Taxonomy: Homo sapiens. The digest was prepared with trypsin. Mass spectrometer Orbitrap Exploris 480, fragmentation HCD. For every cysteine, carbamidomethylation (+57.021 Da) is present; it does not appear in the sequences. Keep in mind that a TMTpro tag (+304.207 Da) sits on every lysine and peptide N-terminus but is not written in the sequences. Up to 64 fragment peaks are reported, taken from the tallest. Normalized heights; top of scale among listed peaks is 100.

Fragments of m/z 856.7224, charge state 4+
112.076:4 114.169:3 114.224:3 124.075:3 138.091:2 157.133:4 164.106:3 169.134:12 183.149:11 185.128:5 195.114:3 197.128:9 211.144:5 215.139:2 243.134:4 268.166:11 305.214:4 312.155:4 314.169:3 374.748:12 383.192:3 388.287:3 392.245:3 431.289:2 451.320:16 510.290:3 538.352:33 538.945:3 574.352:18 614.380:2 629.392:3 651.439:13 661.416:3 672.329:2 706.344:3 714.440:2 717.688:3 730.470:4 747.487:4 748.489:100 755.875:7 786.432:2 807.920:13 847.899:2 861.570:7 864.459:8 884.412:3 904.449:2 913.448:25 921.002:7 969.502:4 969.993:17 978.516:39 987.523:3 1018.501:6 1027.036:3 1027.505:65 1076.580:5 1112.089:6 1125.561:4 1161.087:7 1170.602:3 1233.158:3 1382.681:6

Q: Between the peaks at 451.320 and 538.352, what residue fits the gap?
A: The two peaks differ by 87.032; this matches serine (S), residue mass 87.032.

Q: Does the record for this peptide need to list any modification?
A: Affirmative: phosphorylation on S3.

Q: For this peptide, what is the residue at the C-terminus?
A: Lysine, written K.

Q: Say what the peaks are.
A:
157.133: internal-AL-CO
169.134: internal-PV-CO
183.149: internal-IP-CO
185.128: internal-AL
197.128: internal-PV
211.144: internal-IP
215.139: internal-LE-CO
243.134: internal-LE
268.166: internal-PVA
305.214: whole tag
312.155: internal-DPV
314.169: internal-ALE
374.748: y4^2
383.192: internal-DPVA
392.245: b1
431.289: y5^2
451.320: y1
510.290: internal-PVALE
538.352: y2
574.352: b3-H3PO4
651.439: y3
672.329: b3
706.344: b9^2
730.470: y4-H2O
748.489: y4
755.875: b10^2
786.432: b5-H3PO4
807.920: b12-H3PO4^2
847.899: b12-H2O^2
861.570: y5
864.459: b13-H3PO4^2
884.412: b5
904.449: b13-H2O^2
913.448: b13^2
921.002: b14-H3PO4^2
969.993: b14^2
978.516: b15-H3PO4^2
1018.501: b15-H2O^2
1027.036: b16-H3PO4^2
1027.505: b15^2
1076.580: b17-H3PO4^2
1112.089: b18-H3PO4^2
1125.561: b17^2
1161.087: b18^2
1233.158: b20-H3PO4^2

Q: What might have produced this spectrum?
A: SLS(ph)PDEERLVSDIIDPVALEIPLSK
Probability correct: 0.98